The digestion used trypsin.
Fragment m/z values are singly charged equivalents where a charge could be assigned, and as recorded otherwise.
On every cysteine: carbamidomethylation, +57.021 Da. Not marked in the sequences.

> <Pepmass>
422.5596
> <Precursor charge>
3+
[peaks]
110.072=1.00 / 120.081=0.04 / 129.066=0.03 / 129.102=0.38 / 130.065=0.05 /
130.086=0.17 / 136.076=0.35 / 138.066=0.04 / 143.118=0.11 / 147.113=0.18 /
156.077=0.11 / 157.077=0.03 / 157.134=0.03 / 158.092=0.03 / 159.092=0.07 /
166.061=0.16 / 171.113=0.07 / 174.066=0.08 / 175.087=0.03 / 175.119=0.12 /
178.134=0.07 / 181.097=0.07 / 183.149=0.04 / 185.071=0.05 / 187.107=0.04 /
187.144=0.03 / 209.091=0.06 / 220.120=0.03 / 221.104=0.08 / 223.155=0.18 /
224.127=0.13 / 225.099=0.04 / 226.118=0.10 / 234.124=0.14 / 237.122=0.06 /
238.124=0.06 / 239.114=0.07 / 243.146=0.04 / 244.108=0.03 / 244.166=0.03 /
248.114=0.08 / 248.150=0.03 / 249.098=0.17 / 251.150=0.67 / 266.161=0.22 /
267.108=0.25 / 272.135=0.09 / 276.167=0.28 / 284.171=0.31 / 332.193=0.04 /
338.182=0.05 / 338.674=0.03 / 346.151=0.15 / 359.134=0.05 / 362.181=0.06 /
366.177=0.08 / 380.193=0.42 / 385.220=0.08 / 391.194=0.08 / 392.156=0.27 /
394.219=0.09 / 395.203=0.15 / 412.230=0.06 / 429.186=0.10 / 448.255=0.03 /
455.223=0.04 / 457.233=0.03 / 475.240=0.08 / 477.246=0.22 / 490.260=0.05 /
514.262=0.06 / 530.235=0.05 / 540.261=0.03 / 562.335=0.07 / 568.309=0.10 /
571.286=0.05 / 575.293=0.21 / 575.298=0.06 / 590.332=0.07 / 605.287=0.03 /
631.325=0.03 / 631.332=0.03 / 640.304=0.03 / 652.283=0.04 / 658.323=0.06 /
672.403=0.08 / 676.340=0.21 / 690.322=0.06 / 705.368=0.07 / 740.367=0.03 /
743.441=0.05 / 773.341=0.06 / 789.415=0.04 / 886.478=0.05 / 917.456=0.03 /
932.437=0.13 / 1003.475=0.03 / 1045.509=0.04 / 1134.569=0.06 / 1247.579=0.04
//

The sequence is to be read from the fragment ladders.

Taking the precursor at m/z 422.5596 with its charge of 3+, we get a neutral mass of 1264.657 Da.

y series (read from the C-terminus; start 19.018, water plus a proton):
y1 147.113: +128.095 = K
y2 284.171: +137.058 = H
y3 412.230: +128.059 = Q
y4 575.293: +163.063 = Y
y5 676.340: +101.047 = T
y7 886.478: +210.138 = a mass that would fit L/I + P
Between the last y ion and the whole peptide (MH+): 379.19 = residues not identified by this step

b series read N-terminus first; origin at a proton (1.007):
b2 251.150: +250.143 = a mass that would fit H + L/I
b3 380.193: +129.043 = E
b4 477.246: +97.053 = P
b5 590.332: +113.086 = L/I

From these steps alone: {250.143}EPLTYQHK. Leu and Ile weigh the same, so both are written L.

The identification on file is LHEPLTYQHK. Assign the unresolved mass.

The gap of 250.143 is LH, calculated 250.143.
Calculated mass 1264.656 Da; observed 1264.657 Da.

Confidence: 99%
Fragment matches:
110.072 imm H
251.150 b(2)
380.193 b(3)
129.102 y(1)-18
136.076 imm Y
284.171 y(2)
267.108 internal HE
477.246 b(4)
266.161 y(2)-18
575.293 y(4)
676.340 y(5)
147.113 y(1)
223.155 a(2)
249.098 internal HE-18
130.086 y(1)-17
395.203 y(3)-17
429.186 internal YQH
394.219 y(3)-18
562.335 a(5)
590.332 b(5)
239.114 internal HE-28
1134.569 y(9)-18
362.181 b(3)-18
412.230 y(3)
530.235 internal TYQH
886.478 y(7)
338.674 y(5)^2